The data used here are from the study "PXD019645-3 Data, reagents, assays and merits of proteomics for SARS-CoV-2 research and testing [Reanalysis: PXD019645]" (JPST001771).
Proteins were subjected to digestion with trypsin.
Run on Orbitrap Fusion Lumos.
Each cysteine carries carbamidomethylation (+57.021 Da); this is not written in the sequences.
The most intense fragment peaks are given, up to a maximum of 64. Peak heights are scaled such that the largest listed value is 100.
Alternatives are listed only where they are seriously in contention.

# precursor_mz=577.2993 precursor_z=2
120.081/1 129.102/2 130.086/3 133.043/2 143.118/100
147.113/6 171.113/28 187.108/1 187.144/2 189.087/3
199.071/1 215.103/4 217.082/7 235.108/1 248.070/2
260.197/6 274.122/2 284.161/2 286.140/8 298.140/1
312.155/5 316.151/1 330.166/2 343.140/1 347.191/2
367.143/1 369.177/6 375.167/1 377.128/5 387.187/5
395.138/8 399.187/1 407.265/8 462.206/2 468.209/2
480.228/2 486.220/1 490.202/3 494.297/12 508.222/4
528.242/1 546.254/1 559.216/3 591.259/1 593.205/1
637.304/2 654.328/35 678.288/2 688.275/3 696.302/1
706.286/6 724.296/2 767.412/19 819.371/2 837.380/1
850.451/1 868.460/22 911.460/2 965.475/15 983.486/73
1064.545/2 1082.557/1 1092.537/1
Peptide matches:
1) AVDTICSFLK, 99%
Formula: C51H84N12O16S
Mass error: -0.7 ppm
Matched intensity: 89%
Backbone bonds with an ion: 9 of 9
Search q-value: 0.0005
Precursor neutral mass: 1152.584 Da
Residues whose order the peaks leave open: none
Peak labels:
- 120.081: imm F
- 129.102: y1-H2O
- 130.086: y1-NH3
- 133.043: imm C(cam)
- 143.118: a2
- 147.113: y1
- 171.113: b2
- 187.108: internal VD-CO
- 189.087: internal DT-CO
- 199.071: internal DT-H2O
- 215.103: internal VD
- 217.082: internal DT
- 235.108: internal SF
- 248.070: internal CS
- 260.197: y2
- 274.122: internal IC
- 286.140: b3
- 298.140: internal VDT-H2O
- 312.155: internal DTI-H2O
- 316.151: internal VDT
- 330.166: internal DTI
- 369.177: b4-H2O
- 375.167: internal TIC
- 377.128: internal CSF-H2O
- 387.187: b4
- 395.138: internal CSF
- 407.265: y3
- 494.297: y4
- 508.222: internal ICSF
- 637.304: y5-NH3
- 654.328: y5
- 767.412: y6
- 850.451: y7-H2O
- 868.460: y7
- 965.475: y8-H2O
- 983.486: y8
- 1064.545: y9-H2O
- 1082.557: y9